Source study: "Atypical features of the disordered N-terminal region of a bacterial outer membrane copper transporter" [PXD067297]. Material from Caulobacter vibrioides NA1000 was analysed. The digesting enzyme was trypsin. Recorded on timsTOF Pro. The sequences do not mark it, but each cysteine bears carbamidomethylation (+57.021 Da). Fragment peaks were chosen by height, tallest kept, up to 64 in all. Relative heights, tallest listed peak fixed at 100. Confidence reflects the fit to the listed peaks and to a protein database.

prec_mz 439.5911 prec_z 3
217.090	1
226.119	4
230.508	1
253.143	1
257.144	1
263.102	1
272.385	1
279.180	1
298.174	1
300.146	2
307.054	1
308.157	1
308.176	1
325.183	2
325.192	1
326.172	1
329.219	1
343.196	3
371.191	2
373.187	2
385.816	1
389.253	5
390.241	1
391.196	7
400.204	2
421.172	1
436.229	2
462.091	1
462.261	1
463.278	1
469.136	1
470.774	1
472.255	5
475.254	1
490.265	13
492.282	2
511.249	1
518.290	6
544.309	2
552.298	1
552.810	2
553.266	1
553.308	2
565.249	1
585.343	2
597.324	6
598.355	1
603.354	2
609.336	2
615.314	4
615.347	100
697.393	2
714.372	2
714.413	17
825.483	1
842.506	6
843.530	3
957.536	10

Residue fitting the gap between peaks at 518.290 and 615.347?
Gap: 97.057 | Match: proline (P) | Residue mass: 97.053

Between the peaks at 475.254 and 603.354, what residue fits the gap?
The two peaks differ by 128.100; this matches lysine (K), residue mass 128.095.

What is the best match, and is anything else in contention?
VIFDKVPETLR - near certain

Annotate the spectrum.
263.102 internal FD, 308.176 y5²⁺, 326.172 internal VPE, 343.196 b6-NH3²⁺, 389.253 y3, 391.196 internal FDK, 475.254 b4, 490.265 internal FDKV, 518.290 y4, 552.810 y9²⁺, 553.308 y9²⁺ iso1, 585.343 b5-H2O, 597.324 y5-H2O, 603.354 b5, 609.336 y10²⁺, 615.347 y5, 697.393 y6-NH3, 714.413 y6, 825.483 y7-NH3, 842.506 y7, 957.536 y8

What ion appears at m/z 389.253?
The peak at m/z 389.253 comes from y3, that is, the last 3 residues (TLR), charge 1+.

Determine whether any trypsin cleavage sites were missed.
1, on the C-terminal side of K5.

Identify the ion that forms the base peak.
m/z 615.347 is y5: the last 5 residues (PETLR), charge 1+.